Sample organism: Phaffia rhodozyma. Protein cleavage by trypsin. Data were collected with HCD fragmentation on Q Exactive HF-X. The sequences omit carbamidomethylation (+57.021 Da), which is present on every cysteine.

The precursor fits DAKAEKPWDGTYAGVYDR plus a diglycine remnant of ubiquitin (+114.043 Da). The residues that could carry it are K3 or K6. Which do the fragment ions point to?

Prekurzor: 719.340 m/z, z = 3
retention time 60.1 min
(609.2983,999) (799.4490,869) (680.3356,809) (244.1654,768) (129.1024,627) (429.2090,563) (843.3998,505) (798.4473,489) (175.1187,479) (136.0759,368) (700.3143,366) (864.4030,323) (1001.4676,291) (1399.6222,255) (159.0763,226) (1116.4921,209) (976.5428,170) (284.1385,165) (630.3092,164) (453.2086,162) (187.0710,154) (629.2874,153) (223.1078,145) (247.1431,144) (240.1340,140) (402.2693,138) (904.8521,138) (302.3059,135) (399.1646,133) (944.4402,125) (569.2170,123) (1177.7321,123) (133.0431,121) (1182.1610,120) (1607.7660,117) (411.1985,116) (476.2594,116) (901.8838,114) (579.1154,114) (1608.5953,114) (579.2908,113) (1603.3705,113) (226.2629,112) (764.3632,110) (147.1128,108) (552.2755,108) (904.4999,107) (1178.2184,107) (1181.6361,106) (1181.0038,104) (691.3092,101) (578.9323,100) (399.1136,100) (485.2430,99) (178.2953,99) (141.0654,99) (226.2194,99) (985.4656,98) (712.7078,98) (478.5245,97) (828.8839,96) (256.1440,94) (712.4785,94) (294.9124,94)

Fits K3, not K6: b3 at 429.2090, b5 at 629.2874 and y15++ at 864.4030. Position of the modification: K3. Written out: DAK[GG]AEKPWDGTYAGVYDR.

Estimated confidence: 99%
Interpreted peaks:
136.0759 imm Y
159.0763 a2
175.1187 y1
187.0710 b2
256.1440 internal PW-CO
284.1385 internal PW
399.1646 internal PWD
411.1985 b3-H2O
429.2090 b3
453.2086 y3
552.2755 y4
609.2983 y5
629.2874 b5
680.3356 y6
691.3092 y12-H2O++
700.3143 y12++
764.3632 y13++
828.8839 y14++
843.3998 y7
864.4030 y15++
944.4402 y8
985.4656 y16++
1001.4676 y9
1116.4921 y10
1399.6222 y12